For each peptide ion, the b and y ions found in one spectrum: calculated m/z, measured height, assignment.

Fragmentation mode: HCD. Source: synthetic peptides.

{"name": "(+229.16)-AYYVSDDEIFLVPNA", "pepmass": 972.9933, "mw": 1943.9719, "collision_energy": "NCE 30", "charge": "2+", "mz_values": [301.151, 1172.531, 1285.615, 726.402, 1432.683, 1545.767, 204.098, 1043.488, 1644.836, 627.334, 813.434, 400.219, 301.207], "intensity_values": [100, 59, 34, 33, 26, 21, 18, 16, 10, 8, 8, 7, 5], "assignment": ["y3", "b8", "b9", "b4", "b10", "b11", "y2", "b7", "b12", "b3", "b5", "y4", "b1"]}

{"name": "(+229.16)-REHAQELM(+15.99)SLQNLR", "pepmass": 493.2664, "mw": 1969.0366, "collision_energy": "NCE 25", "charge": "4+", "mz_values": [530.305, 547.301, 664.335, 490.759, 620.819, 730.421, 402.246, 414.215, 443.226, 643.389, 327.509, 365.203, 720.877, 175.119, 426.238, 877.456, 288.203, 265.656, 322.198, 439.232], "intensity_values": [100, 63, 54, 53, 33, 28, 22, 19, 9, 9, 8, 8, 6, 5, 4, 4, 3, 2, 2, 2], "assignment": ["y4", "b7++", "b9++", "b6++", "b8++", "y6", "y3", "b8+++", "b9+++", "y5", "b6+++", "b7+++", "b10++", "y1", "b5++", "y7", "y2", "y4++", "y5++", "y7++"]}

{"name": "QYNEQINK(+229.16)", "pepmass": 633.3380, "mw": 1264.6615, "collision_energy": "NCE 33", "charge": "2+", "mz_values": [490.319, 603.403, 376.276, 731.461, 974.547, 860.504, 292.129, 406.172, 535.215, 663.273], "intensity_values": [100, 65, 36, 32, 26, 16, 15, 8, 8, 4], "assignment": ["y2", "y3", "y1", "y4", "y6", "y5", "b2", "b3", "b4", "b5"]}

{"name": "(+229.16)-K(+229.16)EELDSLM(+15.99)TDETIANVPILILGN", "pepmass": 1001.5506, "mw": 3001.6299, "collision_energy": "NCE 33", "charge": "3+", "mz_values": [1132.590, 933.974, 1083.056, 1026.035, 990.516, 818.929, 883.450, 710.892, 303.166, 1073.624, 190.082, 637.374, 761.415, 739.471, 133.061, 537.316, 1273.740, 416.250], "intensity_values": [100, 90, 90, 55, 47, 41, 40, 30, 20, 20, 18, 14, 14, 12, 9, 9, 8, 5], "assignment": ["b16++", "b12++", "b15++", "b14++", "b13++", "b10++", "b11++", "b8++", "y3", "b5", "y2", "b7++", "b9++", "y7", "y1", "b5++", "b7", "y4"]}